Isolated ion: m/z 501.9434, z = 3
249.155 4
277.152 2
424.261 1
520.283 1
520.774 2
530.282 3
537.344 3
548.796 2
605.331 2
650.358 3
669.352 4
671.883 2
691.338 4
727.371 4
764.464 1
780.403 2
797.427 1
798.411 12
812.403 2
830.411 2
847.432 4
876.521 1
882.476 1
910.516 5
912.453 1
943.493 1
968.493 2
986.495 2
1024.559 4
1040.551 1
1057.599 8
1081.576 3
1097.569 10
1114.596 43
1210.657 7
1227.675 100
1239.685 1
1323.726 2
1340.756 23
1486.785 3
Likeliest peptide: YLLGPIRPEFNGK
Assignment confidence: 99%
Chemical formula: C71H110N18O18 | Intensity explained: 76% | Taxon: Periconia digitata | Measured neutral mass: 1502.808 Da
Marked peaks: y_6 691.338, y_7 +R 847.432, y_10 +GPI 1114.596, y_11 +L 1227.675, y_12 +L 1340.756, b_2 +YL 277.152, y_7-NH3 830.411, y_8-NH3 943.493, y_9-NH3 1040.551, y_9-H2O²⁺ 520.283, y_9-NH3²⁺ 520.774, y_10-NH3 1097.569, y_10-H2O²⁺ 548.796, y_11-NH3 1210.657, y_11-H2O²⁺ 605.331, y_12-NH3 1323.726, a_2 249.155, internal GPIR 424.261

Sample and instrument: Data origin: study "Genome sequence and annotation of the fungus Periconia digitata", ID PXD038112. Sample species: Periconia digitata. Sample conditions: strain: Y3 (CNCM I-4278); material: mycelium. Protease: trypsin. Instrument | timsTOF Pro.